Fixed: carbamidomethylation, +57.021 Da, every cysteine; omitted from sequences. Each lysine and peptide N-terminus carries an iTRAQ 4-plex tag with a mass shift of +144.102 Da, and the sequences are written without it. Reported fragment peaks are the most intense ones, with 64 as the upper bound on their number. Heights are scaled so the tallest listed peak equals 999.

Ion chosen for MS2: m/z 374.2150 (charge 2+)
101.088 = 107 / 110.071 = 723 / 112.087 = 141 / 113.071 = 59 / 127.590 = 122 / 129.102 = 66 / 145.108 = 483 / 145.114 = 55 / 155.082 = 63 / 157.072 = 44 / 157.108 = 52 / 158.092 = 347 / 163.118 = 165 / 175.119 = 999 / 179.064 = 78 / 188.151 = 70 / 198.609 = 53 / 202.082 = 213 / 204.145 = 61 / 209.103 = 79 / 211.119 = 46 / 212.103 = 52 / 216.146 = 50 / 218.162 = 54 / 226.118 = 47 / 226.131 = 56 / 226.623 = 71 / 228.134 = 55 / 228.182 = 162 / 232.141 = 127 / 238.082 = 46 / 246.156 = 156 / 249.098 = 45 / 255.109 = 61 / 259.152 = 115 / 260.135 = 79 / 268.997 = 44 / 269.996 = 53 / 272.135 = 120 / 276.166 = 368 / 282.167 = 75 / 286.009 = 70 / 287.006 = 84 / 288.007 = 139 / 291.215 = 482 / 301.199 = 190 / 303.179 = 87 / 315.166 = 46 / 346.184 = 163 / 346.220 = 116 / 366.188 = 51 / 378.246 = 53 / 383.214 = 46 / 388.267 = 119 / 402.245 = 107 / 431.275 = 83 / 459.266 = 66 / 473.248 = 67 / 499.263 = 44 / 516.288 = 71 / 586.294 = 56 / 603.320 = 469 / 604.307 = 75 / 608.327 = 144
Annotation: {"112.087": "immonium R-NH3", "145.108": "tag ion", "157.108": "y1-H2O", "158.092": "y1-NH3", "175.119": "y1", "228.134": "int(GLG)", "232.141": "y2", "272.135": "y3-NH3", "315.166": "int(SGLG)", "346.184": "b3", "402.245": "y4", "431.275": "a4", "459.266": "b4", "516.288": "b5"}
Ranking:
* GSGLGGR [45%]
* GSGIGGR [45%]

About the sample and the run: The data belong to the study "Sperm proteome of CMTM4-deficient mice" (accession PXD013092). Sample organism: Mus musculus. Sample details: material: sperm; itraq mix: Cmtm4 knockout and wild type. Proteins were cut into peptides with trypsin. The mass spectrometer was Q Exactive.